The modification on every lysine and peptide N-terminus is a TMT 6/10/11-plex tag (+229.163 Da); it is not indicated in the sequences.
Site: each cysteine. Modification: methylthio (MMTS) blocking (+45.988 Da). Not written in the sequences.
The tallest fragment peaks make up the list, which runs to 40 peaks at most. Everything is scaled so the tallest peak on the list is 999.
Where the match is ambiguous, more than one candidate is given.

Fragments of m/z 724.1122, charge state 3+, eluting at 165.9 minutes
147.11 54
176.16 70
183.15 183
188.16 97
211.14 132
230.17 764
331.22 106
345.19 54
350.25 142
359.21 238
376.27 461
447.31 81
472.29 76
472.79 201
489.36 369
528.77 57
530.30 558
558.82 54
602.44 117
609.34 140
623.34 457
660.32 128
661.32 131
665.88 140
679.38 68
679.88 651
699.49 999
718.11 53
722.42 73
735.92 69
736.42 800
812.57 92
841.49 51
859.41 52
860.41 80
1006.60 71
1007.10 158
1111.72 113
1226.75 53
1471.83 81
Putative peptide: ELKDNGELLPILK with an M+1 precursor (prob. 90%)
Monoisotopic mass: 2168.3389 Da | Intensity explained: 54% | Backbone bonds with an ion: 9 of 12 | Neutral mass: 2169.315 Da (M+1 peak) | Residues the ladder does not order: K3-D4, G6-L8
Peak assignments: 230.17 [cleaved tag]; 331.22 [a1]; 350.25 [y4++]; 359.21 [b1]; 376.27 [y1]; 472.29 [b2]; 472.79 [b4++]; 489.36 [y2]; 602.44 [y3]; 679.38 [b8++]; 679.88 [b8++ 13C]; 699.49 [y4]; 718.11 [parent-NH3+++]; 812.57 [y5]; 1111.72 [y8]

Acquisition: The study covers Mus musculus and Rattus norvegicus. The digestion used trypsin. The experiment used Q Exactive HF as its mass spectrometer.